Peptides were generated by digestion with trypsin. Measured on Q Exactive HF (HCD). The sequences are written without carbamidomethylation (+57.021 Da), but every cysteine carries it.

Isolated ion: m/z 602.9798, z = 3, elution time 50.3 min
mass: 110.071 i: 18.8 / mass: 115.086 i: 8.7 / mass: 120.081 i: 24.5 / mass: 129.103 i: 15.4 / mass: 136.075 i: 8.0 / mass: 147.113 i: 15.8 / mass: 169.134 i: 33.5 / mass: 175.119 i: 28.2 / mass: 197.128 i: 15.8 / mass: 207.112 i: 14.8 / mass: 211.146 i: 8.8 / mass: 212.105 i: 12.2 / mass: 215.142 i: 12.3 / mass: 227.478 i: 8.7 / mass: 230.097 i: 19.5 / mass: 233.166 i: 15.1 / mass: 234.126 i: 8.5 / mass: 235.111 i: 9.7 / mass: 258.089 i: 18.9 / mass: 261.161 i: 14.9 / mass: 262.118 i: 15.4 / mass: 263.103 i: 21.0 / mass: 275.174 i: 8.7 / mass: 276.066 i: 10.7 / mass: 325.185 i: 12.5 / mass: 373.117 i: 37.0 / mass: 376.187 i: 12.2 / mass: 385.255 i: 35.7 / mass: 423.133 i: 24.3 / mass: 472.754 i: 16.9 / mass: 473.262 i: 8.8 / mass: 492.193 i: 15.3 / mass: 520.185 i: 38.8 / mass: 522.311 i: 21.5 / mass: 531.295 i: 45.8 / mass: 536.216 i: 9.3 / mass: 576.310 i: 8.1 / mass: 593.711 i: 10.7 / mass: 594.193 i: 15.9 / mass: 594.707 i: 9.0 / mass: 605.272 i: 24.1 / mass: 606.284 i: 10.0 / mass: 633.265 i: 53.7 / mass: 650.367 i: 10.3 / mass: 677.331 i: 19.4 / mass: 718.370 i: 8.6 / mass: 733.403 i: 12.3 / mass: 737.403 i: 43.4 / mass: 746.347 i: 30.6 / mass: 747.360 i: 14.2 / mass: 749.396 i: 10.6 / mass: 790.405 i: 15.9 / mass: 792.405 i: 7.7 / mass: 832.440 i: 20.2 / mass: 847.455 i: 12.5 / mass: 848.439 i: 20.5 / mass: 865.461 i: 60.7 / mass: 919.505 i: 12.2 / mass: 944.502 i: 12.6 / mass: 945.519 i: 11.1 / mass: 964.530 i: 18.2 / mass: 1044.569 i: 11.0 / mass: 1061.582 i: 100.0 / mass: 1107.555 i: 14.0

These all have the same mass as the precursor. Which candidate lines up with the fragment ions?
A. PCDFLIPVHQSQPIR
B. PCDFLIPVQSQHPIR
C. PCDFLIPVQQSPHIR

Pick B, PCDFLIPVQSQHPIR.

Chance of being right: 0.99
Peak annotations:
* 110.07 = imm. H
* 120.08 = imm. F
* 169.13 = internal PV-CO
* 175.12 = y1
* 197.13 = internal PV
* 230.10 = a2
* 233.17 = internal FL-CO
* 258.09 = b2
* 261.16 = internal FL
* 263.10 = internal DF
* 276.07 = internal CD
* 325.19 = internal PVQ
* 373.12 = b3
* 376.19 = internal DFL
* 385.26 = y3
* 423.13 = internal CDF
* 492.19 = a4
* 520.19 = b4
* 522.31 = y4
* 531.30 = y9(2+)
* 536.22 = internal CDFL
* 605.27 = a5
* 633.27 = b5
* 650.37 = y5
* 677.33 = internal PVQSQH
* 737.40 = y6
* 746.35 = b6
* 847.46 = y7-H2O
* 848.44 = y7-NH3
* 865.46 = y7
* 964.53 = y8
* 1061.58 = y9